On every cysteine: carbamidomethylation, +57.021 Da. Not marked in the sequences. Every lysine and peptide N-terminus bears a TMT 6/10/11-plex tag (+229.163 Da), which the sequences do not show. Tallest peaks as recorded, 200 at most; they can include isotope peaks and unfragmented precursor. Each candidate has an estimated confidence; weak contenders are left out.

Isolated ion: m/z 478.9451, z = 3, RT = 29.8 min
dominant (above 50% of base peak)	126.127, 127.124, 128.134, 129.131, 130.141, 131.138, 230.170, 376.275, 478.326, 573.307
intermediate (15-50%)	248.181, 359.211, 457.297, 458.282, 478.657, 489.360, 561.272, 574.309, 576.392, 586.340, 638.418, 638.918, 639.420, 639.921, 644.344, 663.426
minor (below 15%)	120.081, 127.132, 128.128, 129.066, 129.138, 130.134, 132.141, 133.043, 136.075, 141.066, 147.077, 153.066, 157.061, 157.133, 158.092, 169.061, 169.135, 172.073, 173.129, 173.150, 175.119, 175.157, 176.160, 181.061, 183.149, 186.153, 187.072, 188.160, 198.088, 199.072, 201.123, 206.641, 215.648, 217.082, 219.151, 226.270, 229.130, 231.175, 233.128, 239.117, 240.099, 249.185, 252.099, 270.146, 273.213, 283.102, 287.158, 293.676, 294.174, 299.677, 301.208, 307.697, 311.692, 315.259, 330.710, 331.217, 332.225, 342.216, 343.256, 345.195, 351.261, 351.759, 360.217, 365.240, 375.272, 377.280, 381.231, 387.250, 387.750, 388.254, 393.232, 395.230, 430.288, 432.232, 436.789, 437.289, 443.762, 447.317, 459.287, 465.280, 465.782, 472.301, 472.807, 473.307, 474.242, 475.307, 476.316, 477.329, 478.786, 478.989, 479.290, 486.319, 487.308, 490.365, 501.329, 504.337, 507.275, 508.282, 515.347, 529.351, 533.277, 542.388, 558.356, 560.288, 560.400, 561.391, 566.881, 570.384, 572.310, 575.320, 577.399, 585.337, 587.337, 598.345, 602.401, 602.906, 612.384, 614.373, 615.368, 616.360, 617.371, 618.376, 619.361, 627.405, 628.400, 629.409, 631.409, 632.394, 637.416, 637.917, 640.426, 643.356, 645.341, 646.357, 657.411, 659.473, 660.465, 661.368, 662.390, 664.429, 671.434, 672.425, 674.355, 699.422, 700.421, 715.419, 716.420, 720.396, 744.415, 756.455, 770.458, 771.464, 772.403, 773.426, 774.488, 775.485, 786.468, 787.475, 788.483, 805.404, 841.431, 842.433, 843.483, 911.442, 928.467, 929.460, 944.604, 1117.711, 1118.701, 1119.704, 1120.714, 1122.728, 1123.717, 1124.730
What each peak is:
126.127	reporter
127.124	reporter
127.132	reporter
128.128	reporter
128.134	reporter
129.131	reporter
129.138	reporter
130.134	reporter
130.141	reporter
131.138	reporter
132.141	reporter isotope
230.170	intact tag
231.175	intact tag isotope
331.217	a1
359.211	b1
360.217	b1 isotope
376.275	y1
377.280	y1 isotope
430.288	a2
458.282	b2
459.287	b2 isotope
489.360	y2
490.365	y2 isotope
573.307	b3
574.309	b3 isotope
576.392	y3
577.399	y3 isotope
644.344	b4
663.426	y4
664.429	y4 isotope
772.403	b5
841.431	b6-H2O
842.433	b6-H2O isotope
Sequence: EVDAQSSLK [confident]
Mods: only the fixed ones; Formula: C56[13C]8H109N13[15N]2O21; Cleavages seen: 8 of 8; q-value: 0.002; Protein match: Nesprin-1 (SYNE1, Q8NF91); Observed mass: 1433.813 Da

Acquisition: Source species: Homo sapiens. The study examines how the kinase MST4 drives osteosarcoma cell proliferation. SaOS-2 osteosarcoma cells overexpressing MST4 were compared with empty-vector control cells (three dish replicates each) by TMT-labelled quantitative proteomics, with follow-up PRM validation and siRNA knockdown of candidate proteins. Experimental condition: strain: SaOS-2; material: osteosarcoma cells; tmt mix: MST4 overexpression and empty vector control, three replicates each. Proteins were digested with trypsin. The measurements used Orbitrap Fusion as the mass spectrometer and HCD for fragmentation.